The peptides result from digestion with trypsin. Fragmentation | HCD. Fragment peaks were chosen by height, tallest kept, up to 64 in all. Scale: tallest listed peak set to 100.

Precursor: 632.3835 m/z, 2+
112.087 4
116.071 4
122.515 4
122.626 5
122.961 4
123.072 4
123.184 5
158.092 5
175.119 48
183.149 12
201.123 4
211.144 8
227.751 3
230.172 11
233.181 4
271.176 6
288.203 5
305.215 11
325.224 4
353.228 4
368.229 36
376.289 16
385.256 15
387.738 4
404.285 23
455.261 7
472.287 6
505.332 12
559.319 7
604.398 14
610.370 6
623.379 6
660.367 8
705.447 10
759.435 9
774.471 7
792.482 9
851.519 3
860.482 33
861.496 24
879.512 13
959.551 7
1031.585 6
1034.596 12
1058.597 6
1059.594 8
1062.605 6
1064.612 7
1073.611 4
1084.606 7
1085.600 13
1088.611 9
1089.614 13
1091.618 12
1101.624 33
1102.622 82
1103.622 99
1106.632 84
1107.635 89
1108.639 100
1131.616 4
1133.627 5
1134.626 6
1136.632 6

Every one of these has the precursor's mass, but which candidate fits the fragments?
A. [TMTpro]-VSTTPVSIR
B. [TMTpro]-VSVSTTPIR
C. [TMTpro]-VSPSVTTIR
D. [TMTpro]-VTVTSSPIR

Option D, [TMTpro]-VTVTSSPIR. Looking at matched b and y ions, we get 4 for A, 6 for B, 5 for C and 14 for D.

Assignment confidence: 99%
Assignments: 175.119 y1, 288.203 y2, 385.256 y3, 472.287 y4, 559.319 y5, 660.367 y6, 759.435 y7, 860.482 y8, 404.285 b1, 505.332 b2, 604.398 b3, 705.447 b4, 792.482 b5, 879.512 b6, 158.092 y1-NH3, 271.176 y2-NH3, 368.229 y3-NH3, 455.261 y4-NH3, 774.471 b5-H2O, 861.496 b6-H2O, 376.289 a1, 851.519 a6, 623.379 parent-H2O++, 112.087 immonium R-NH3, 305.215 whole tag